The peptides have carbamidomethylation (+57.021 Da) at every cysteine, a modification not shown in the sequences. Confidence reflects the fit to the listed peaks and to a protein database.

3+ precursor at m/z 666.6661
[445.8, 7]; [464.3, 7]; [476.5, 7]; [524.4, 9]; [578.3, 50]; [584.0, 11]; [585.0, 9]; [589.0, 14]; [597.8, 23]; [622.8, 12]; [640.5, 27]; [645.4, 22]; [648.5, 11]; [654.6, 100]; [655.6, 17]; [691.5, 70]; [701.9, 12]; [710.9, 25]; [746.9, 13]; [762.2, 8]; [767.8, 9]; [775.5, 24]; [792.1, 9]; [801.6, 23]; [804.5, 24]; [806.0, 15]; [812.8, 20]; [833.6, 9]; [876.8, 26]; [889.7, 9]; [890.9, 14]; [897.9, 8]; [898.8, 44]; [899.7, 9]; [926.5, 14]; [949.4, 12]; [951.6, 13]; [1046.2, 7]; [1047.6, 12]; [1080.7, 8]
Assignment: AGASTTDKSVEFLLNMDAK
Estimated probability: 99%
PTMs: none; Formula: C85H140N22O31S; Theoretical neutral mass: 1996.9776 Da; Precursor error: -0.5 ppm; Matched intensity: 55%; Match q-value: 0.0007; Organism: Staphylococcus aureus; Neutral mass: 1996.976 Da; Order not fixed by the main ion series: A1-T5, T6-V10, D17-K19
Peak annotations: y4 = 464.3, y5 = 578.3, y6 = 691.5, y7 = 804.5, y8 = 951.6, y8^2 = 476.5, y9 = 1080.7, y14^2 = 806.0, b11 = 1047.6, b11^2 = 524.4, b12^2 = 597.8, b13^2 = 654.6, b14^2 = 710.9, b16^2 = 833.6, b12-H2O^2 = 589.0, b13-H2O^2 = 645.4, b18^2 or y17-H2O^2 = 926.5

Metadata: Organism(s): Staphylococcus aureus subsp. aureus str. Newman. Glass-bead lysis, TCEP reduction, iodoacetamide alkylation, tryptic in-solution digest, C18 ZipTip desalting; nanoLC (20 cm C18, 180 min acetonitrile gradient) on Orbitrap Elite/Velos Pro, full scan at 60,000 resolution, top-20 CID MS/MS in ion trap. Sample conditions: strain: Newman; material: cells; medium: chemically defined medium without methionine; treatment: methionine addition after methionine deprivation; dose: 10 mM methionine. The proteins were cleaved with trypsin. Fragment tolerance: 0.5 m/z.